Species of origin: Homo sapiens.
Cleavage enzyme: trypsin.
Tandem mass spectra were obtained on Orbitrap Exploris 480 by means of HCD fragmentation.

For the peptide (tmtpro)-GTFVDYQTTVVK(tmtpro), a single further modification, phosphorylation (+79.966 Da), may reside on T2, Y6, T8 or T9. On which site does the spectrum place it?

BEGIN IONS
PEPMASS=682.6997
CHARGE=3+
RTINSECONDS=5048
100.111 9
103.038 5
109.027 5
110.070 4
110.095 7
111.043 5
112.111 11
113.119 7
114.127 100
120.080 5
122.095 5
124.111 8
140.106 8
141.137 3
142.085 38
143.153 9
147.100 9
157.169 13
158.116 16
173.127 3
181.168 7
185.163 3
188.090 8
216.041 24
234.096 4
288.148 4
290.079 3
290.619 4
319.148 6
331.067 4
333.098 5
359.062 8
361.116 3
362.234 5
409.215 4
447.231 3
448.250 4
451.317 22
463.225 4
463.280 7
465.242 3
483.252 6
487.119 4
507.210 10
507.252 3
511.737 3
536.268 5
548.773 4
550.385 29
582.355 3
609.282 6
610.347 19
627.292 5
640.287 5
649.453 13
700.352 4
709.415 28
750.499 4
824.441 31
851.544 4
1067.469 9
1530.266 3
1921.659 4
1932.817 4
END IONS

Y6 is the modified position, so the peptide reads (tmtpro)-GTFVDY(ph)QTTVVK(tmtpro). The fragment evidence, y5 at 851.544 and b6 at 1067.469, agrees with Y6 but not with T8. Checked against y4 at 750.499, y5 at 851.544 and b6 at 1067.469: Y6 fits, no fit for T9. The fragment evidence, b3 at 610.347, b4 at 709.415 and b5 at 824.441, agrees with Y6 but not with T2.

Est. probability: 0.99
Ion assignments:
m/z 451.317: y1
m/z 550.385: y2
m/z 649.453: y3
m/z 750.499: y4
m/z 851.544: y5
m/z 362.234: b1
m/z 463.280: b2
m/z 610.347: b3
m/z 709.415: b4
m/z 824.441: b5
m/z 1067.469: b6
m/z 582.355: a3
m/z 487.119: internal DY(ph)Q
m/z 120.080: Imm-F
m/z 216.041: Imm-Y(ph)